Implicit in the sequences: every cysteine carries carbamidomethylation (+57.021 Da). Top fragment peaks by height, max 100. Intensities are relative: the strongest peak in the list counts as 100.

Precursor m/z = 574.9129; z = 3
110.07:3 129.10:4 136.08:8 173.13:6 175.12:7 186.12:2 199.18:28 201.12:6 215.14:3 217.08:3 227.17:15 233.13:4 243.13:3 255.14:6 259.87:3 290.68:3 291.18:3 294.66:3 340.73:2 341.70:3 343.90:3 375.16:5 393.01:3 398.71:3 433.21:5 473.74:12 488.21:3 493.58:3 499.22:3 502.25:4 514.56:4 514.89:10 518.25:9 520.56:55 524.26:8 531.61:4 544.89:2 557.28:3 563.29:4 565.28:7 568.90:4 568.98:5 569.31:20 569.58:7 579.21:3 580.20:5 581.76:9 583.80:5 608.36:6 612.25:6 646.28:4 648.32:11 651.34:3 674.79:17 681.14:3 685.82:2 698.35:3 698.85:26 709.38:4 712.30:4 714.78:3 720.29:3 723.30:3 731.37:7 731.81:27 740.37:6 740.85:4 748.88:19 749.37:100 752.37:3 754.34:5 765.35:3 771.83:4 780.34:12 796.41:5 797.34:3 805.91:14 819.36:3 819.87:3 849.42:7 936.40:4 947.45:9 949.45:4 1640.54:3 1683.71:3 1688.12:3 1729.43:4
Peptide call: YPNGEGGLGEHNYCR
Confidence: confident
Modified residues: only the fixed ones; Elemental formula: C72H103N23O25S; Mass error: -2.8 ppm; Backbone bonds with an ion: 7 of 14; Measured neutral mass: 1721.717 Da; Order taken from the database: G6-H11, N12-C14
Fragment annotation:
110.07 imm. H
136.08 imm. Y
175.12 y1
233.13 a2
375.16 b3
520.56 y14+++
568.90 precursor-H2O+++
581.76 y10++
612.25 y4
646.28 y11++
674.79 y12++
723.30 y13-NH3++
731.81 y13++
771.83 y14-NH3++
780.34 y14++

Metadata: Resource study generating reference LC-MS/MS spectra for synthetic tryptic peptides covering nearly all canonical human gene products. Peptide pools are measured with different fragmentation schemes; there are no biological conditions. Sample details: run type: standard. The spectra were recorded with HCD fragmentation. The sample consists of synthetic peptides.